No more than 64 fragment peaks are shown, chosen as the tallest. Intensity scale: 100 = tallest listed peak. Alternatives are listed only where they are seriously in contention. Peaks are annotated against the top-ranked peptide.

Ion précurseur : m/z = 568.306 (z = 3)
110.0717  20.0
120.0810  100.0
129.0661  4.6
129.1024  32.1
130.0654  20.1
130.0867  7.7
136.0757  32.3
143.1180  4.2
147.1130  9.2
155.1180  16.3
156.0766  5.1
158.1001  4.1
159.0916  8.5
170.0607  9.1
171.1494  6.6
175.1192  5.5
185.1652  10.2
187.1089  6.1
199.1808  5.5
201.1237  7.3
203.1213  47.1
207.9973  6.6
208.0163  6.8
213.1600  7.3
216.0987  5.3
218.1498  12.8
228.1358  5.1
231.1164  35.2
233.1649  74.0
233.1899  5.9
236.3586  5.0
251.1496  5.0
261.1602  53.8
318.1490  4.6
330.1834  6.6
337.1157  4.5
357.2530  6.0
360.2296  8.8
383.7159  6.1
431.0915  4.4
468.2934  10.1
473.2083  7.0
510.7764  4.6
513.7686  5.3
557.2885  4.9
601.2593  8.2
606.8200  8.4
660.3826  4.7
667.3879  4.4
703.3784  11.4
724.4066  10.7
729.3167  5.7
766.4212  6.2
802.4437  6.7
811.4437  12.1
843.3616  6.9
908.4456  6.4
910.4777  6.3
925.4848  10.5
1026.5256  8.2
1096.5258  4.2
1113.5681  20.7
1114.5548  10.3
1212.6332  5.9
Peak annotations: y1 +K 147.11 | y2 +A 218.15 | y4 +HI 468.29 | y6 +AQ 667.39 | y7 +G 724.41 | y8 +S 811.44 | y9 +N 925.48 | y10 +T 1026.53 | y10++ 513.77 | y11 +S 1113.57 | y11++ 557.29 | y12 +V 1212.63 | y12++ 606.82 | b2 +FL 261.16 | b3 +V 360.23 | y1-H2O 129.10 | y1-NH3 130.09 | y2-NH3 201.12 | a2 233.16 | internal GA 129.07 | internal LV-CO 185.17 | internal VS 187.11 | internal VM-CO 203.12 | internal LV 213.16 | internal TN 216.10 | internal VM 231.12 | internal HI 251.15 | internal MVS 318.15 | internal VMV 330.18 | imm H 110.07 | imm F 120.08
Proposed peptide: FLVMVSTNSGAQHIAK
Posterior probability: 99%
Competing matches: n/a
Chemical formula: C75H123N21O22S
Backbone bonds with an ion: 12 of 15
Measured neutral mass: 1701.896 Da
Residues the ladder does not order: F1-L2, A11-Q12, H13-I14

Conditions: The proteins underwent trypsin digestion. The spectra come from Q Exactive, and fragmentation was by HCD.